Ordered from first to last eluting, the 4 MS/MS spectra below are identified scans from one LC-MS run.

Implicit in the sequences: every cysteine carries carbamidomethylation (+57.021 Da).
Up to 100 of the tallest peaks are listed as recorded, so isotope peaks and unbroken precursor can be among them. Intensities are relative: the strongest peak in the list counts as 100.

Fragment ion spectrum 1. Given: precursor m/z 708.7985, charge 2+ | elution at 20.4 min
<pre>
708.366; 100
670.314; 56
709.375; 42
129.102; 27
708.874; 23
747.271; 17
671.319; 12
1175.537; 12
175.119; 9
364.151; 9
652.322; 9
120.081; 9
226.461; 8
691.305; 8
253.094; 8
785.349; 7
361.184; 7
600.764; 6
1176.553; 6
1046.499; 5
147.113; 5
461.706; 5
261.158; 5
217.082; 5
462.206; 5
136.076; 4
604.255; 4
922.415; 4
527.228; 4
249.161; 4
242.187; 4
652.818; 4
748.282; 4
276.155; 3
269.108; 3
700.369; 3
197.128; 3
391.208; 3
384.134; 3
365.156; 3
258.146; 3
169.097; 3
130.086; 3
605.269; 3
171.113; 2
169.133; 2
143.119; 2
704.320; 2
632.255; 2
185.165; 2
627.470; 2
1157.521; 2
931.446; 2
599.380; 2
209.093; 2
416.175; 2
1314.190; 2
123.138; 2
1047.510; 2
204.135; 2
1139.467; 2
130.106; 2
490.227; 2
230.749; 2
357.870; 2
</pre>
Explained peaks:
175.12 → y(1)
361.18 → y(3)
670.31 → y(6)
785.35 → y(7)
922.42 → y(8)
461.71 → y(8)^2+
527.23 → y(9)^2+
600.76 → y(10)^2+
217.08 → b(2)
364.15 → b(3)
632.26 → b(5)
747.27 → b(6)
604.26 → a(5)
253.09 → int HD
269.11 → int MH
384.13 → int MHD
416.18 → int FMH
120.08 → imm. F
365.16 → b(3) isotope
462.21 → y(8)^2+ isotope
671.32 → y(6) isotope
748.28 → b(6) isotope
Candidates, best first:
1. TDFMHDPPDADR | very high, 99%
Molecular formula: C59H85N17O22S; Cleavages seen: 7 of 11

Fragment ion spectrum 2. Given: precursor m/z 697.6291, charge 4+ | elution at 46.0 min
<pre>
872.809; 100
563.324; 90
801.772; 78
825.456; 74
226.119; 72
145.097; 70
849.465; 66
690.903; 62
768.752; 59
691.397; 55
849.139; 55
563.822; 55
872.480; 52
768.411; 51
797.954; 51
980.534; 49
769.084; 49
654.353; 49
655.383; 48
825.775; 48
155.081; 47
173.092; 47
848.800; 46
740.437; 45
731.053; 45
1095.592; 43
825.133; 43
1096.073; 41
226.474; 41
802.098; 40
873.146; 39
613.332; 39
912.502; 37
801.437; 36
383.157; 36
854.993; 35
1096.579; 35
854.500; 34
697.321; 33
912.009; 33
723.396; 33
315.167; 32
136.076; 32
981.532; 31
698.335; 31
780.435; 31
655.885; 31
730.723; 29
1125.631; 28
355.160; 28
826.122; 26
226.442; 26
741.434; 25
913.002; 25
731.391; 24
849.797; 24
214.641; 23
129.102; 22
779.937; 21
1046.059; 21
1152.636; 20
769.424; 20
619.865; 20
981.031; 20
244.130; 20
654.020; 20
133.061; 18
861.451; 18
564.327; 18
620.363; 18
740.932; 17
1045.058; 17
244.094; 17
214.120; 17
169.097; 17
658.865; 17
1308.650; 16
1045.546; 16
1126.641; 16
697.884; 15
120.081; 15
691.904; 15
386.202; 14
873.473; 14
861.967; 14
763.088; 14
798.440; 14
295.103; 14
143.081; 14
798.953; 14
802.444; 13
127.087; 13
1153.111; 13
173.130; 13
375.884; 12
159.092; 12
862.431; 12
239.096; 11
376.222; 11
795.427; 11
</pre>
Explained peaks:
214.64 → y(3)^2+
1125.63 → y(10)
563.32 → y(10)^2+
375.88 → y(10)^3+
619.87 → y(11)^2+
655.38 → y(12)^2+
690.90 → y(13)^2+
740.44 → y(14)^2+
797.95 → y(15)^2+
854.50 → y(16)^2+
912.01 → y(17)^2+
980.53 → y(18)^2+
654.02 → y(18)^3+
1045.06 → y(19)^2+
1095.59 → y(20)^2+
730.72 → y(20)^3+
768.41 → y(21)^3+
801.44 → y(22)^3+
848.80 → y(24)^3+
872.48 → y(25)^3+
173.09 → b(2)
244.13 → b(3)
315.17 → b(4)
386.20 → b(5)
1308.65 → b(13)
155.08 → b(2)-H2O
226.12 → b(3)-H2O
145.10 → a(2)
143.08 → int AA
169.10 → int PA
214.12 → int AAA
376.22 → y(10)^3+ isotope
563.82 → y(10)^2+ isotope
564.33 → y(10)^2+ 2nd isotope
620.36 → y(11)^2+ isotope
655.89 → y(12)^2+ isotope
731.05 → y(20)^3+ isotope
731.39 → y(20)^3+ 2nd isotope
740.93 → y(14)^2+ isotope
741.43 → y(14)^2+ 2nd isotope
768.75 → y(21)^3+ isotope
769.08 → y(21)^3+ 2nd isotope
769.42 → y(21)^3+ 3rd isotope
801.77 → y(22)^3+ isotope
849.14 → y(24)^3+ isotope
872.81 → y(25)^3+ isotope
873.15 → y(25)^3+ 2nd isotope
873.47 → y(25)^3+ 3rd isotope
981.03 → y(18)^2+ isotope
981.53 → y(18)^2+ 2nd isotope
1126.64 → y(10) isotope
Candidates, best first:
1. ATAAAVLTEHDLDVAALPATVTVERPR | very high, 99%
Molecular formula: C121H203N35O40; Cleavages seen: 17 of 26

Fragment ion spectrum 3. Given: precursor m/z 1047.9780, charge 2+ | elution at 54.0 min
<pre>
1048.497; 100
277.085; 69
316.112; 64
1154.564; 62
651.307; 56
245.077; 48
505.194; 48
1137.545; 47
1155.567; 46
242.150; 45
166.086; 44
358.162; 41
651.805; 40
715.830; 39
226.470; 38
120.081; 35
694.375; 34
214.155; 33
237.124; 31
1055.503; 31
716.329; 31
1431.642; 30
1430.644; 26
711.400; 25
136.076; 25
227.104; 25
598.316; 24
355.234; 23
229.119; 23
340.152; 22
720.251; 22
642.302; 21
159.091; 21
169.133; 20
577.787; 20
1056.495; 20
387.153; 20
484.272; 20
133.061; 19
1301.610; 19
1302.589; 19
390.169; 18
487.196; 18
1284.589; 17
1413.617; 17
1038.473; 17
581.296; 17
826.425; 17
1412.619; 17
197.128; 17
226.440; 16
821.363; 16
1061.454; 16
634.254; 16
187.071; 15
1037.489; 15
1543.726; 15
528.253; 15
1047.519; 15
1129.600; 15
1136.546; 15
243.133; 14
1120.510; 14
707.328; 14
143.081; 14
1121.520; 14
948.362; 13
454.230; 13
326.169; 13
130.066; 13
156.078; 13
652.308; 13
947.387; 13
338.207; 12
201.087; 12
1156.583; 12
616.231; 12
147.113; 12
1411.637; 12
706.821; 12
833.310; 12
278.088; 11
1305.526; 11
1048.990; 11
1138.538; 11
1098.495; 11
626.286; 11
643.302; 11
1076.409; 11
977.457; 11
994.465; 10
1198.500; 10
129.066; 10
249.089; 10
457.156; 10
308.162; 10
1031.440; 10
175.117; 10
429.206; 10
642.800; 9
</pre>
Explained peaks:
166.09 → y(1)
237.12 → y(2)
308.16 → y(3)
242.15 → b(2)
355.23 → b(3)
484.27 → b(4)
598.32 → b(5)
711.40 → b(6)
826.43 → b(7)
1055.50 → b(9)
1154.56 → b(10)
1301.61 → b(11)
1430.64 → b(12)
1543.73 → b(13)
338.21 → b(3)-NH3
581.30 → b(5)-NH3
694.38 → b(6)-NH3
1037.49 → b(9)-H2O
1038.47 → b(9)-NH3
1136.55 → b(10)-H2O
1137.55 → b(10)-NH3
1284.59 → b(11)-NH3
1412.62 → b(12)-H2O
1413.62 → b(12)-NH3
214.16 → a(2)
316.11 → int DEA
340.15 → int ELD-H2O
358.16 → int ELD
387.15 → int DEAA
390.17 → int M(+15.99)EL
505.19 → int M(+15.99)ELD
120.08 → imm. F
1138.54 → b(10)-NH3 isotope
1155.57 → b(10) isotope
1431.64 → b(12) isotope
Candidates, best first:
1. QIIENLDNDVM(+15.99)ELDEAAF | very high, 99%
Molecular formula: C89H139N21O35S; Cleavages seen: 14 of 17

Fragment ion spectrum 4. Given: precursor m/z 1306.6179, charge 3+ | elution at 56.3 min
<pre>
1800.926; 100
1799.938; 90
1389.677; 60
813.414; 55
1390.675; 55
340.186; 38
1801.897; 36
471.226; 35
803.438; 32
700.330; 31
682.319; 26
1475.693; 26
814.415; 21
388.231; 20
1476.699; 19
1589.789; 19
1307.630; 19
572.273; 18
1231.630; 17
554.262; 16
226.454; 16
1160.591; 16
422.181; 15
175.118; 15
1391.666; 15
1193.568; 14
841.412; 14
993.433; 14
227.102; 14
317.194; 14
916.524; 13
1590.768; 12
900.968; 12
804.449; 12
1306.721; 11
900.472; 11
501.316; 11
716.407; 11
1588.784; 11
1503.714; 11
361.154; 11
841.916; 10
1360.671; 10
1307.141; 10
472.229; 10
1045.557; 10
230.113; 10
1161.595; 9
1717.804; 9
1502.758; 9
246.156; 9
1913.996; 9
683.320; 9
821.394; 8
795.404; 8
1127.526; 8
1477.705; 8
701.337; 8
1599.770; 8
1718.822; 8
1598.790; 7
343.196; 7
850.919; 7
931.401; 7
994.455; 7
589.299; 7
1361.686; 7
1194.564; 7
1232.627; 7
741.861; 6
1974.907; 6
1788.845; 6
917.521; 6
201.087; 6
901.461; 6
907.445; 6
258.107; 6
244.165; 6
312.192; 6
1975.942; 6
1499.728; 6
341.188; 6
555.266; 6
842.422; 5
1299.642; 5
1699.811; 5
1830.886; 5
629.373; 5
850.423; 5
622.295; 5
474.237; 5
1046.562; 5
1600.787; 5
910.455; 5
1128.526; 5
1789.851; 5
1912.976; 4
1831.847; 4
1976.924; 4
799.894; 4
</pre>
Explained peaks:
175.12 → y(1)
246.16 → y(2)
317.19 → y(3)
388.23 → y(4)
501.32 → y(5)
629.37 → y(6)
716.41 → y(7)
803.44 → y(8)
916.52 → y(9)
1045.56 → y(10)
1160.59 → y(11)
1231.63 → y(12)
1360.67 → y(13)
1475.69 → y(14)
1588.78 → y(15)
1717.80 → y(16)
1788.85 → y(17)
1974.91 → y(19)
201.09 → b(2)
931.40 → b(9)
1127.53 → b(11)
1499.73 → b(15)
1598.79 → b(16)
799.89 → b(16)^2+
850.42 → b(17)^2+
1830.89 → b(18)
741.86 → b(15)-NH3^2+
841.41 → b(17)-H2O^2+
258.11 → int GEA
841.92 → b(17)-H2O^2+ isotope
842.42 → b(17)-H2O^2+ 2nd isotope
850.92 → b(17)^2+ isotope
917.52 → y(9) isotope
1046.56 → y(10) isotope
1128.53 → b(11) isotope
1161.60 → y(11) isotope
1232.63 → y(12) isotope
1361.69 → y(13) isotope
1476.70 → y(14) isotope
1477.71 → y(14) 2nd isotope
1589.79 → y(15) isotope
1789.85 → y(17) isotope
Candidates, best first:
1. AEVTDDDGKPVATSIVTMLGEAEIDEADEISSQIAAAR | high, 90%
Molecular formula: C163H269N43O66S; Cleavages seen: 25 of 37

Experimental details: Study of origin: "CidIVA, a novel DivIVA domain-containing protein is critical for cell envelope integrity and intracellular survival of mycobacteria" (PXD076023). The study examines the function of DivIVA-domain proteins of Mycobacterium smegmatis, here the interaction partners of Msm5083 in lipid biogenesis. Anti-FLAG immunoprecipitates from a strain expressing 3XFLAG-tagged Msm5083 and from a control strain carrying the empty 3XFLAG vector, both grown 12 h, were compared in four biological replicates each. The sample: organism: Mycobacterium smegmatis; material: cell lysate immunoprecipitate; treatment: anti-FLAG pull-down; time: 12 h growth. The enzyme used for digestion was trypsin. Setup: orbitrap, HCD.